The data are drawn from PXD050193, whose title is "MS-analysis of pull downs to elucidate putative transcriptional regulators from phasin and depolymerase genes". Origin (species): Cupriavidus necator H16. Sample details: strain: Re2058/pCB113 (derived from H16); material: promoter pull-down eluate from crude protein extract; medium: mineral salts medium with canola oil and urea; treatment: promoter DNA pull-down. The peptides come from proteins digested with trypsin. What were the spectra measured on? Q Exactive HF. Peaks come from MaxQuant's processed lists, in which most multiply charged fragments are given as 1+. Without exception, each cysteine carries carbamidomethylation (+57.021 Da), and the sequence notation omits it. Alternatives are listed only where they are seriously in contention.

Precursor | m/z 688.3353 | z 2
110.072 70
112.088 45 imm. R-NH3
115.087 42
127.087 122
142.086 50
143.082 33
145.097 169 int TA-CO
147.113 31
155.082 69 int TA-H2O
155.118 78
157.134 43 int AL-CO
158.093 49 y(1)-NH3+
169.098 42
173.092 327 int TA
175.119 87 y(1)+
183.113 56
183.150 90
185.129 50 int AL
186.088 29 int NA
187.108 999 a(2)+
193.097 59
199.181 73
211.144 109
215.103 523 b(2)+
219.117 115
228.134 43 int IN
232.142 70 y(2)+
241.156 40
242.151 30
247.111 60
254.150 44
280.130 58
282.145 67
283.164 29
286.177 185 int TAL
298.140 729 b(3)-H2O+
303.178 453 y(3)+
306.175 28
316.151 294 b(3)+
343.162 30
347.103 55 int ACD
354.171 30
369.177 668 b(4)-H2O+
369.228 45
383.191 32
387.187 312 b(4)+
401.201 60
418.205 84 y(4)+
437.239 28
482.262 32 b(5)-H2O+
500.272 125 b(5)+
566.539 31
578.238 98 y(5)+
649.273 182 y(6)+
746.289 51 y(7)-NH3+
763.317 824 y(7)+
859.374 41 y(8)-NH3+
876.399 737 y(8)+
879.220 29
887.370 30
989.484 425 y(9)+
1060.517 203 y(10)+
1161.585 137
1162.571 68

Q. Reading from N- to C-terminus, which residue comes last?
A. R = arginine.

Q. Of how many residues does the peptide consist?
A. The peptide is 13 residues long.

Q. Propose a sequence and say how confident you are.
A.
#1 DVTALINACDAGR (0.99)

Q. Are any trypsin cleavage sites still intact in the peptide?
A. None were missed.

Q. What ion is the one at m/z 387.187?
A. m/z 387.187, ion b(4)+, the first 4 residues (DVTA), charge 1+.

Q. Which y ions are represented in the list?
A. y1, y2, y3, y4, y5, y6, y7, y8, y9 and y10.

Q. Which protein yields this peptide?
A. DNA topoisomerase (topB, Q0K5G1), residues 96 to 108.